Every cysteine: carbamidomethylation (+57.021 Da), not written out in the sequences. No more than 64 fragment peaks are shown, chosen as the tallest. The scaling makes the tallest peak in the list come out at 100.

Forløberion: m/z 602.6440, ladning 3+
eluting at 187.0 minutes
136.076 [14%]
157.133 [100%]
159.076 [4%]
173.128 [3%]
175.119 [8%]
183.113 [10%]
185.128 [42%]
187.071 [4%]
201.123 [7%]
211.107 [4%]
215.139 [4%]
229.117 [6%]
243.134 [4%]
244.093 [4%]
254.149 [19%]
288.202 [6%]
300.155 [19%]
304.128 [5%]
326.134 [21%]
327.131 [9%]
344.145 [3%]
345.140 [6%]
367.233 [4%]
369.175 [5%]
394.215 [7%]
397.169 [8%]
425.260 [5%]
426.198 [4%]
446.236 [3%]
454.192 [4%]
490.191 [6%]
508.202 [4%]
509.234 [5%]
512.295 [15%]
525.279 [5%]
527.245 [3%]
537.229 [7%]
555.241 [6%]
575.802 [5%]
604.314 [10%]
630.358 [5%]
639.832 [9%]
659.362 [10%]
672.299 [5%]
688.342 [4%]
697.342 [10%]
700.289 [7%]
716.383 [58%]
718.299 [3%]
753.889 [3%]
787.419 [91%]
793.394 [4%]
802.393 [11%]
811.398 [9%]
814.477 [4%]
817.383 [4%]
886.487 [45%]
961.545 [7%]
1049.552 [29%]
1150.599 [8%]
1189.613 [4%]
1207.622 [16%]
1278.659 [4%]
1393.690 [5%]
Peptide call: ALS[+27.9949]IDAGTYVAGFSHLR 0.90
Chemical formula: C81H124N22O25
Calculated mass: 1804.9108 Da
Precursor mass error: -0.3 ppm
Bond coverage: 15 of 16
Measured neutral mass: 1804.910 Da
Peaks accounted for:
y_1 175.12
y_2 288.20
y_3 425.26
y_4 512.30
y_5 659.36
y_6 716.38
y_7 787.42
y_7++ 394.22
y_8 886.49
y_9 1049.55
y_9++ 525.28
y_10 1150.60
y_10++ 575.80
y_11 1207.62
y_11++ 604.31
y_12 1278.66
y_12++ 639.83
y_13 1393.69
y_13++ 697.34
y_14++ 753.89
y_15++ 811.40
b_2 185.13
b_3 300.16
y_11-H2O 1189.61
y_13-H2O++ 688.34
y_15-H2O++ 802.39
a_2 157.13
internal GT 159.08
internal DA 187.07
internal LS[+27.9949]-CO 201.12
internal LS[+27.9949]-H2O 211.11
internal LS[+27.9949] 229.12
internal DAG 244.09
internal S[+27.9949]ID-H2O 326.13
internal S[+27.9949]ID 344.15
internal DAGT 345.14
immonium Y 136.08

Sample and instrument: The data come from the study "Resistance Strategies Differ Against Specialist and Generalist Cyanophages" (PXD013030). The proteins were cleaved with trypsin. Tandem mass spectra were obtained on Q Exactive by means of HCD fragmentation.